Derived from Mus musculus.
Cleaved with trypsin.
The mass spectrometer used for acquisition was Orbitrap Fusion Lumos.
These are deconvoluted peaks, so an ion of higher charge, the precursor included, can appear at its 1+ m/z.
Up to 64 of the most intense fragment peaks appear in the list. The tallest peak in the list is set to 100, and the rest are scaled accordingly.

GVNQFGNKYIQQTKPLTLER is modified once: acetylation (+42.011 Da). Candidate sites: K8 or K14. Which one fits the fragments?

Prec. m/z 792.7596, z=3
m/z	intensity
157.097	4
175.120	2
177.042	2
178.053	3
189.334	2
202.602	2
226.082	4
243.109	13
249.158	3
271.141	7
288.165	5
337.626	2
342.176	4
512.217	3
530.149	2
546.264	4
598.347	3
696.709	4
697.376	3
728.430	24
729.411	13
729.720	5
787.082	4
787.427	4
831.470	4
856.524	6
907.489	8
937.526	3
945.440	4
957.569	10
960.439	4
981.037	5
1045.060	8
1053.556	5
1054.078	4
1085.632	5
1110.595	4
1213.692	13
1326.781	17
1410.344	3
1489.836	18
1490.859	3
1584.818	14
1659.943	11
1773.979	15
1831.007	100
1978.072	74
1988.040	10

For y10 at 1213.692, y11 at 1326.781 and y12 at 1489.836, K8 gives a match and placement on K14 gives none. With the modification at K8, the peptide reads GVNQFGNK[+42.0106]YIQQTKPLTLER.

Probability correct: 0.90
Ions assigned: [(157.097, "b2"), (175.120, "y1"), (243.109, "int NQ"), (271.141, "b3"), (342.176, "int VNQ"), (546.264, "b5"), (598.347, "y10-H2O^2"), (728.430, "y6"), (787.082, "parent-NH3^3"), (856.524, "y7"), (907.489, "y15-NH3^2"), (957.569, "y8"), (981.037, "y16-NH3^2"), (1045.060, "y17-NH3^2"), (1085.632, "y9"), (1110.595, "y18^2"), (1213.692, "y10"), (1326.781, "y11"), (1489.836, "y12"), (1659.943, "y13"), (1773.979, "y14"), (1831.007, "y15"), (1978.072, "y16")]